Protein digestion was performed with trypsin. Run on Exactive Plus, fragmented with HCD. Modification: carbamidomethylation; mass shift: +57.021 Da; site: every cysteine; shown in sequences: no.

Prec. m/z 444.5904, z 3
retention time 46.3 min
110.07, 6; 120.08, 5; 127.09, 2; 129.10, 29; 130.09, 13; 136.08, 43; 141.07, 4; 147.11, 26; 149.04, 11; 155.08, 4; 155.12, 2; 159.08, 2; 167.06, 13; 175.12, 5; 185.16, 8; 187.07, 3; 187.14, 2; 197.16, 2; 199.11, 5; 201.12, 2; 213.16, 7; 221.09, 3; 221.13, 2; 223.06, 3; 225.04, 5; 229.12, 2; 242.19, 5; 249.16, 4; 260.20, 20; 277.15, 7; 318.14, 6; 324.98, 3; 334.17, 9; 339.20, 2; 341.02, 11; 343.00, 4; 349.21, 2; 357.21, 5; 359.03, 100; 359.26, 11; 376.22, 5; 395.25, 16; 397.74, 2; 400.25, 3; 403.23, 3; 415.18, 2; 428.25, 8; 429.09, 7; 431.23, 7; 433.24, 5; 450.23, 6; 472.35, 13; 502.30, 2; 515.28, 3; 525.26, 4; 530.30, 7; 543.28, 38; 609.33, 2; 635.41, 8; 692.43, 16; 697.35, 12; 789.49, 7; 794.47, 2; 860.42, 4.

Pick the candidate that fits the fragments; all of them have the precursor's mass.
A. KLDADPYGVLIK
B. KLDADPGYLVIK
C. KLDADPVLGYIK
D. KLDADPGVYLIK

Final answer: B, KLDADPGYLVIK.

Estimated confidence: almost certain, 99%
Ions assigned:
mz,ion
127.09,PG-CO internal
129.10,y1-H2O
130.09,y1-NH3
136.08,immonium Y
147.11,y1
155.08,PG internal
159.08,DA-CO internal
185.16,LV-CO internal
187.07,DA internal
201.12,LD-CO internal
213.16,LV internal
221.09,GY internal
229.12,LD internal
242.19,b2
249.16,YL-CO internal
260.20,y2
277.15,YL internal
318.14,PGY internal
334.17,GYL internal
339.20,b3-H2O
357.21,b3
359.26,y3
376.22,YLV internal
395.25,y7^2
400.25,a4
415.18,LDAD internal
428.25,b4
431.23,PGYL internal
433.24,GYLV internal
472.35,y4
525.26,b5-H2O
530.30,PGYLV internal
543.28,b5
635.41,y5
692.43,y6
697.35,b7
789.49,y7
860.42,b8